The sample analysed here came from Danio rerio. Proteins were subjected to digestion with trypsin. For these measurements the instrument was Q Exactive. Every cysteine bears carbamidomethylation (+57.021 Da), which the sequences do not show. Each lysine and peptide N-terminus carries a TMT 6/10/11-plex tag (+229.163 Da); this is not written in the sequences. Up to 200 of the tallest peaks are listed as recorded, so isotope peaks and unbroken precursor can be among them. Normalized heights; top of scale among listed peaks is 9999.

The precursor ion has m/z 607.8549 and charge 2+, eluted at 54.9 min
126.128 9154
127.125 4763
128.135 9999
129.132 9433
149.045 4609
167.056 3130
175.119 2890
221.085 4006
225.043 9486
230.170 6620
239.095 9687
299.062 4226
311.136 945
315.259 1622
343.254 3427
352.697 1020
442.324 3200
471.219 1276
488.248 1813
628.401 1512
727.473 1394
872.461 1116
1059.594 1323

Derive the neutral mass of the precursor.
Evaluating 2 × (m/z − 1.00728) gives 1213.695 Da.

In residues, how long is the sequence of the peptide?
8 residues in total.

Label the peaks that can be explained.
175.119 y1+ +R, 488.248 y4+ +PSE, 872.461 y7+ +VWV, 343.254 b1+ +L, 442.324 b2+ +V, 628.401 b3+ +W, 727.473 b4+ +V, 471.219 y4-NH3+, 315.259 a1+, 230.170 intact tag, 126.128 reporter, 127.125 reporter, 128.135 reporter, 129.132 reporter

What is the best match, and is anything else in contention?
LVWVPSER
P(correct): 0.99

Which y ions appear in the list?
y1, y4 and y7.